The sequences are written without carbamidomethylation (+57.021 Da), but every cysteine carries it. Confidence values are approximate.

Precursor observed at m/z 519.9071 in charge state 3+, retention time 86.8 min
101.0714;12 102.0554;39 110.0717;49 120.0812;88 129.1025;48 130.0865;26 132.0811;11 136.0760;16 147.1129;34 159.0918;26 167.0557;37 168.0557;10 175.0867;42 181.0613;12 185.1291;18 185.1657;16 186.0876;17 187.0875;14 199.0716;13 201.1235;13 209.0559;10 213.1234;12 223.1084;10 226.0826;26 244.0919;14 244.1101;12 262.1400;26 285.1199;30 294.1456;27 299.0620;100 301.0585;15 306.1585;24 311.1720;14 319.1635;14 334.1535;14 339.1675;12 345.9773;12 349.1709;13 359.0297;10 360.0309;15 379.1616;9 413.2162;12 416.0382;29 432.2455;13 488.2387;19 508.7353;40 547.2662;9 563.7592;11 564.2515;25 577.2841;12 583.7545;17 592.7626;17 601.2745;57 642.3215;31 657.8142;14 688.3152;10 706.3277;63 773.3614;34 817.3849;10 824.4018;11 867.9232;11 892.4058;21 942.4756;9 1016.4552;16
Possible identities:
  ENLGQGWMTQKHE, almost certain, 99%
PTMs: none | Chemical formula: C66H100N20O22S | Calculated monoisotopic mass: 1556.7042 Da | Mass error: -3.0 ppm | Matched intensity: 36% | Order not fixed by the main ion series: E1-N2, G4-Q5, G6-W7, T9-Q10, H12-E13
Explained peaks:
101.0714,imm Q
102.0554,a1
110.0717,imm H
159.0918,imm W
226.0826,b2-H2O
244.0919,b2
285.1199,y2
339.1675,b3-H2O
413.2162,y3
508.7353,y8²⁺
563.7592,y9-H2O²⁺
564.2515,y9-NH3²⁺
592.7626,y10-NH3²⁺
601.2745,y10²⁺
642.3215,y5
657.8142,y11²⁺
706.3277,y12-NH3²⁺
773.3614,y6
1016.4552,y8

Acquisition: The sample material stems from Homo sapiens. Sample conditions: method: Q Exactive, LC-MS/MS. The method of fragmentation was HCD.